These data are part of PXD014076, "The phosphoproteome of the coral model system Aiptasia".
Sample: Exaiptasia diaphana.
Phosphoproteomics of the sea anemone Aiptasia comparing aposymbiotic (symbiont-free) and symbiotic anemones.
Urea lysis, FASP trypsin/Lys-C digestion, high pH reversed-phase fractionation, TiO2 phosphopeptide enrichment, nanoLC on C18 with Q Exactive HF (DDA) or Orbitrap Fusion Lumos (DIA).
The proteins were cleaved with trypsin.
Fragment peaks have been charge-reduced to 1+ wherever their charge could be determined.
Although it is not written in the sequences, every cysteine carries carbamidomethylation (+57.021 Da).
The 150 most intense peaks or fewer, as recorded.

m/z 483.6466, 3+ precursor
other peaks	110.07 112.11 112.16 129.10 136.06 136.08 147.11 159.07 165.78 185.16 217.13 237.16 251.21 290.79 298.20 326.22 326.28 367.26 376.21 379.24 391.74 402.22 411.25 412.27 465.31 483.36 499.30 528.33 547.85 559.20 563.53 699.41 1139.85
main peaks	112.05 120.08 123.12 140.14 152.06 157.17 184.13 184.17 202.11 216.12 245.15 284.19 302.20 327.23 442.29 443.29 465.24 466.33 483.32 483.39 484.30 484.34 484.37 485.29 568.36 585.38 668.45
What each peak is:
129.10	y1-H2O+
147.11	y1+
284.19	b6-H2O++
379.24	y11+++
568.36	y11++
585.38	b6+
668.45	y6+
ID: KGKTAVPVAKPKPK - moderate
Neutral mass: 1447.918 Da